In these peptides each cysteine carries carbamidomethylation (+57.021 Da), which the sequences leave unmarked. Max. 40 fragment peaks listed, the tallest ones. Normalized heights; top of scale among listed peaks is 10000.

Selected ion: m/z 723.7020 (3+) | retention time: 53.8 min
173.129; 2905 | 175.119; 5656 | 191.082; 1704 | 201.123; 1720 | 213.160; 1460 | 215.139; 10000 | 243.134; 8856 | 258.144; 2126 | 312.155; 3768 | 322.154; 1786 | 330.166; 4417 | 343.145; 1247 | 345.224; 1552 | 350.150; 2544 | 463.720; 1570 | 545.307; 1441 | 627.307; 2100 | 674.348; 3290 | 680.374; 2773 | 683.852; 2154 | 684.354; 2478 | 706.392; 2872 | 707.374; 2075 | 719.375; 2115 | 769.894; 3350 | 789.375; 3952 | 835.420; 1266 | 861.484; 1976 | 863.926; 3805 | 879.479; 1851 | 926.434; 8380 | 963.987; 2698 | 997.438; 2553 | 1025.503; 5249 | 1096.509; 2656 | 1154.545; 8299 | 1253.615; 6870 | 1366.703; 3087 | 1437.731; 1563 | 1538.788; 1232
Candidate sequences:
* IESLGMTALVEVHDEAELGR (near certain)
Modified residues: none; Molecular formula: C92H153N25O33S; Theoretical neutral mass: 2168.0783 Da; Precursor mass error: +2.7 ppm; Backbone bonds with an ion: 16 of 19; Organism: Frankia alni; Residues whose order the peaks leave open: I1-E2, A16-E17, L18-G19
Assigned peaks: 175.12 y_1 +R, 345.22 y_3 +LG, 545.31 y_5 +AE, 674.35 y_6 +E, 789.38 y_7 +D, 926.43 y_8 +H, 463.72 y_8^2, 1025.50 y_9 +V, 1154.55 y_10 +E, 1253.62 y_11 +V, 627.31 y_11^2, 1366.70 y_12 +L, 683.85 y_12^2, 1437.73 y_13 +A, 719.38 y_13^2, 1538.79 y_14 +T, 769.89 y_14^2, 835.42 y_15^2 +M, 863.93 y_16^2 +G, 963.99 y_18^2 +SL, 243.13 b_2 +IE, 330.17 b_3 +S, 312.16 b_3-H2O, 215.14 a_2, 173.13 SL-CO internal, 201.12 SL internal, 213.16 LV internal, 258.14 SLG internal, 684.35 y_12^2 iso1

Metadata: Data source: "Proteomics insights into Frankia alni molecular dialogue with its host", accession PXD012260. Species sampled: Frankia alni ACN14a. Proteomic profiling of the nitrogen-fixing actinobacterium Frankia alni ACN14a to define proteins involved in its molecular dialogue with its actinorhizal plant host. The protein sample was treated with trypsin for digestion. Instrument = Q Exactive.